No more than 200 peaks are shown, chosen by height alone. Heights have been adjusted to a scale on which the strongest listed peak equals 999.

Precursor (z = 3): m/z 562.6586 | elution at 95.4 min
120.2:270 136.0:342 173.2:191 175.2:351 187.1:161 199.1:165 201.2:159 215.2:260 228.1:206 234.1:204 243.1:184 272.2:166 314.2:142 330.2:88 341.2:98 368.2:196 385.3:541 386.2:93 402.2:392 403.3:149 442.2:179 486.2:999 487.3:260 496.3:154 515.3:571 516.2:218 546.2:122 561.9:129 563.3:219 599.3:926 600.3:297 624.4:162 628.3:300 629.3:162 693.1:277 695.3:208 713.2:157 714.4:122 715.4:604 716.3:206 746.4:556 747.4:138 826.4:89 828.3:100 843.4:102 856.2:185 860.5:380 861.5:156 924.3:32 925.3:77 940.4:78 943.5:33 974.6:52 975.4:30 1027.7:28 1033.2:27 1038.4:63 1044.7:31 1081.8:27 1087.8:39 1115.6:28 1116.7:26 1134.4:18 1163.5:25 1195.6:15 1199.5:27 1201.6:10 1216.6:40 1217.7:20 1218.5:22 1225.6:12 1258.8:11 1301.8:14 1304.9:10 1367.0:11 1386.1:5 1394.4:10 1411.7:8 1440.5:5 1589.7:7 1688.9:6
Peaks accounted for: 175.2 [y1] | 385.3 [y3] | 486.2 [y4] | 599.3 [y5] | 746.4 [y6] | 860.5 [y7] | 1044.7 [y9] | 1115.6 [y10] | 1216.6 [y11] | 243.1 [b2] | 826.4 [b8] | 940.4 [b9] | 368.2 [y3-NH3] | 624.4 [b6-H2O] | 695.3 [b7-H2O] | 215.2 [a2] | 314.2 [a3] | 442.2 [a4] | 713.2 [b7 or y13-H2O²⁺] | 120.2 [imm F] | 386.2 [y3 13C] | 600.3 [y5 13C] | 747.4 [y6 13C] | 861.5 [y7 13C] | 1217.7 [y11 13C]
Interpretation: ELVQTAAINFLTPLR
Certainty: almost certain
Monoisotopic mass: 1684.9512 Da | Mass error: +1.6 ppm | Intensity explained: 49% | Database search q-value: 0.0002 | Order taken from the database: E1-L2, V3-Q4, A7-I8, P13-L14

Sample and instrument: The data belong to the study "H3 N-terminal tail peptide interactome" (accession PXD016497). The sample originates from Xenopus laevis. The sample: material: egg extract; extract: biotinylated H3.3 N-terminal tail peptide pull-down, streptavidin beads. Digest: trypsin. Instrument: Orbitrap Fusion (fragmentation by HCD). MS2 resolution: low (0.5 m/z tolerance).